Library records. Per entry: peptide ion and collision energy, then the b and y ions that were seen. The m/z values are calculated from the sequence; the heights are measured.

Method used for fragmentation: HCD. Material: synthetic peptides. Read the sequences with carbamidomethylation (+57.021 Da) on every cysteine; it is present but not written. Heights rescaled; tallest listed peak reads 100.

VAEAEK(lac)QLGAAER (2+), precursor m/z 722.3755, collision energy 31
• 171.113/23 "b2"
• 175.119/100 "y1"
• 304.162/5 "y2"
• 375.199/12 "y3"
• 503.257/20 "y5"
• 616.341/16 "y6"
• 635.320/1 "b12^2"
• 672.841/1 "y12^2"
• 744.400/19 "y7"
• 828.410/1 "b7"
• 941.494/5 "b8"
• 944.516/13 "y8"
• 1073.559/10 "y9"
• 1144.596/10 "y10"
• 1273.638/7 "y11"
• 1344.675/1 "y12"

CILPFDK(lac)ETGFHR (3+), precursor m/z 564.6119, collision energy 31
• 156.593/2 "y2^2"
• 175.119/31 "y1"
• 258.638/3 "y4^2"
• 309.161/7 "y5^2"
• 312.178/19 "y2"
• 373.683/1 "y6^2"
• 459.246/9 "y3"
• 473.741/7 "y7^2"
• 484.259/1 "b4"
• 516.268/28 "y4"
• 531.254/8 "y8^2"
• 588.784/10 "b9^2"
• 604.788/16 "y9^2"
• 617.315/49 "y5"
• 653.315/100 "y10^2"
• 690.829/1 "b11^2"
• 709.857/28 "y11^2"
• 746.358/37 "y6"
• 766.399/1 "y12^2"
• 946.474/18 "y7"
• 1061.501/25 "y8"
• 1208.569/18 "y9"
• 1233.582/1 "b10"
• 1305.622/3 "y10"

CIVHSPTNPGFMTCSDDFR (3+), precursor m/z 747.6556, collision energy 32
• 175.119/33 "y1"
• 219.111/1 "y3^2"
• 274.122/37 "b2"
• 322.187/100 "y2"
• 347.671/1 "b6^2"
• 373.190/5 "b3"
• 398.195/8 "b7^2"
• 400.156/15 "y6^2"
• 437.214/21 "y3"
• 450.679/6 "y7^2"
• 455.216/23 "b8^2"
• 503.742/11 "b9^2"
• 510.249/20 "b4"
• 516.200/7 "y8^2"
• 532.253/27 "b10^2"
• 552.241/14 "y4"
• 597.281/43 "b5"
• 605.787/18 "b11^2"
• 639.273/28 "y5"
• 666.771/29 "y11^2"
• 671.308/2 "b12^2"
• 694.334/1 "b6"
• 774.316/1 "y13^2"
• 795.382/11 "b7"
• 799.304/51 "y6"
• 801.847/1 "b14^2"
• 900.352/92 "y7"
• 909.425/78 "b8"
• 984.422/1 "y17^2"
• 1031.392/59 "y8"
• 1063.499/24 "b10"
• 1178.460/18 "y9"
• 1210.567/13 "b11"
• 1235.482/14 "y10"
• 1332.535/9 "y11"
• 1341.608/1 "b12"
• 1442.656/1 "b13"
• 1446.578/1 "y12"

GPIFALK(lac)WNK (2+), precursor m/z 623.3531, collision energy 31
• 147.113/27 "y1"
• 155.081/100 "b2"
• 261.156/17 "y2"
• 268.166/31 "b3"
• 415.234/7 "b4"
• 416.240/4 "y6^2"
• 447.235/24 "y3"
• 486.271/4 "b5"
• 493.279/2 "b8^2"
• 546.316/2 "y8^2"
• 550.300/1 "b9^2"
• 599.355/13 "b6"
• 647.351/16 "y4"
• 760.435/28 "y5"
• 831.472/33 "y6"
• 978.541/34 "y7"
• 1091.625/14 "y8"

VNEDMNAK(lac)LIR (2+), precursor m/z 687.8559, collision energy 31
• 175.119/100 "y1"
• 214.119/38 "b2"
• 288.203/13 "y2"
• 343.161/18 "b3"
• 401.287/20 "y3"
• 458.188/16 "b4"
• 544.258/4 "b9^2"
• 601.403/19 "y4"
• 672.440/14 "y5"
• 703.272/2 "b6"
• 786.483/18 "y6"
• 917.524/35 "y7"
• 1032.551/30 "y8"
• 1087.509/5 "b9"
• 1161.593/34 "y9"
• 1275.636/8 "y10"

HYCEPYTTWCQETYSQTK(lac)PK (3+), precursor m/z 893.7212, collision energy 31
• 147.113/17 "y1"
• 244.166/100 "y2"
• 301.130/30 "b2"
• 425.663/2 "b6^2"
• 444.282/41 "y3"
• 462.245/1 "y7^2"
• 545.329/33 "y4"
• 619.750/1 "b9^2"
• 673.388/2 "y5"
• 760.420/48 "y6"
• 850.319/4 "b6"
• 923.483/28 "y7"
• 996.954/3 "y15^2"
• 1024.531/56 "y8"
• 1045.480/2 "y16^2"
• 1110.002/5 "y17^2"
• 1153.573/41 "y9"
• 1281.632/18 "y10"

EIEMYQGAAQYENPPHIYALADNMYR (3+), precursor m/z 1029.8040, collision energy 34
• 175.119/32 "y1"
• 235.115/19 "y3^2"
• 243.134/37 "b2"
• 372.177/71 "b3"
• 503.217/11 "b4"
• 583.266/57 "y4"
• 683.832/16 "y11^2"
• 698.293/15 "y5"
• 732.359/15 "y12^2"
• 769.330/24 "y6"
• 780.885/100 "y13^2"
• 794.339/5 "b6"
• 837.906/12 "y14^2"
• 882.414/18 "y7"
• 902.428/5 "y15^2"
• 953.451/29 "y8"
• 983.959/10 "y16^2"
• 1047.989/5 "y17^2"
• 1083.507/10 "y18^2"
• 1116.514/75 "y9"
• 1121.493/5 "b10"
• 1147.537/20 "y20^2"
• 1229.598/33 "y10"
• 1366.657/19 "y11"
• 1463.710/52 "y12"
• 1560.763/81 "y13"
• 1674.806/20 "y14"
• 1803.848/6 "y15"

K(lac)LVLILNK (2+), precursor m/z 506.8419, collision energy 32
• 147.113/34 "y1"
• 244.166/7 "y4^2"
• 261.156/58 "y2"
• 314.207/59 "b2"
• 350.242/1 "y6^2"
• 374.240/60 "y3"
• 413.276/60 "b3"
• 487.324/34 "y4"
• 526.360/19 "b4"
• 600.408/48 "y5"
• 639.444/15 "b5"
• 699.476/100 "y6"
• 752.528/3 "b6"
• 812.560/29 "y7"

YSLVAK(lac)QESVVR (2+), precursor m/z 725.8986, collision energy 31
• 175.119/35 "y1"
• 251.103/21 "b2"
• 274.187/10 "y2"
• 359.198/2 "y6^2"
• 364.187/22 "b3"
• 373.256/7 "y3"
• 459.256/9 "y7^2"
• 460.288/16 "y4"
• 463.255/6 "b4"
• 494.775/2 "y8^2"
• 544.309/6 "y9^2"
• 589.330/20 "y5"
• 600.851/4 "y10^2"
• 717.389/41 "y6"
• 734.408/1 "b6"
• 917.505/48 "y7"
• 988.542/100 "y8"
• 991.509/1 "b8"
• 1087.611/34 "y9"
• 1177.610/1 "b10"
• 1200.695/12 "y10"
• 1287.727/5 "y11"

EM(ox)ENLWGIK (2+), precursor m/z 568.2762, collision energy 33
• 147.113/100 "y1"
• 260.197/11 "y2"
• 277.085/6 "b2"
• 317.218/91 "y3"
• 503.298/33 "y4"
• 616.382/19 "y5"
• 730.425/23 "y6"
• 859.467/42 "y7"

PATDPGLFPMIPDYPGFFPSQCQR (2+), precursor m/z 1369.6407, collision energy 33
• 169.097/29 "b2"
• 175.119/37 "y1"
• 270.145/19 "b3"
• 385.172/100 "b4"
• 463.208/9 "y3"
• 539.246/14 "b6"
• 652.330/27 "b7"
• 775.352/35 "y6"
• 799.398/36 "b8"
• 922.420/11 "y7"
• 1126.510/11 "y9"
• 1140.576/12 "b11"
• 1223.563/39 "y10"
• 1386.626/57 "y11"
• 1598.706/68 "y13"
• 1939.883/23 "y16"

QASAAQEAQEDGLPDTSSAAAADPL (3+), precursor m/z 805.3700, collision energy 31
• 132.102/3 "y1"
• 200.103/6 "b2"
• 229.155/100 "y2"
• 287.135/1 "b3"
• 344.182/11 "y3"
• 415.219/8 "y4"
• 429.209/15 "b5"
• 486.256/3 "y5"
• 557.268/9 "b6"
• 628.330/1 "y7"
• 686.310/10 "b7"
• 715.362/2 "y8"
• 757.348/6 "b8"
• 802.394/1 "y9"
• 885.406/4 "b9"
• 1014.449/1 "b10"
• 1018.469/2 "y11"
• 1115.521/7 "y12"
• 1129.476/1 "b11"
• 1186.497/10 "b12"
• 1228.606/1 "y13"
• 1285.627/2 "y14"
• 1299.581/10 "b13"
• 1396.634/1 "b14"
• 1400.654/1 "y15"
• 1511.661/3 "b15"

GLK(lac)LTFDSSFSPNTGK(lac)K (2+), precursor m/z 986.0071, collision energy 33
• 147.113/10 "y1"
• 171.113/12 "b2"
• 347.229/8 "y2"
• 371.229/100 "b3"
• 404.250/17 "y3"
• 484.313/7 "b4"
• 505.298/17 "y4"
• 585.361/5 "b5"
• 619.341/8 "y5"
• 716.394/80 "y6"
• 803.426/33 "y7"
• 950.494/13 "y8"
• 1037.526/17 "y9"
• 1124.558/28 "y10"
• 1239.585/27 "y11"
• 1386.654/25 "y12"
• 1487.701/36 "y13"
• 1600.785/22 "y14"

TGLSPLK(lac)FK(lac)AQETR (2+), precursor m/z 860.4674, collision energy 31
• 159.076/24 "b2"
• 175.119/49 "y1"
• 272.160/57 "b3"
• 276.167/36 "y2"
• 359.193/52 "b4"
• 405.209/14 "y3"
• 476.248/8 "y7^2"
• 533.268/41 "y4"
• 569.329/7 "b6"
• 576.306/36 "y8^2"
• 594.337/1 "b10^2"
• 604.305/51 "y5"
• 632.848/9 "y9^2"
• 681.375/91 "y10^2"
• 724.891/23 "y11^2"
• 781.433/7 "y12^2"
• 804.421/47 "y6"
• 916.514/4 "b8"
• 951.489/100 "y7"
• 1151.605/61 "y8"
• 1264.690/21 "y9"
• 1315.726/3 "b11"
• 1361.742/94 "y10"
• 1448.774/17 "y11"
• 1561.858/1 "y12"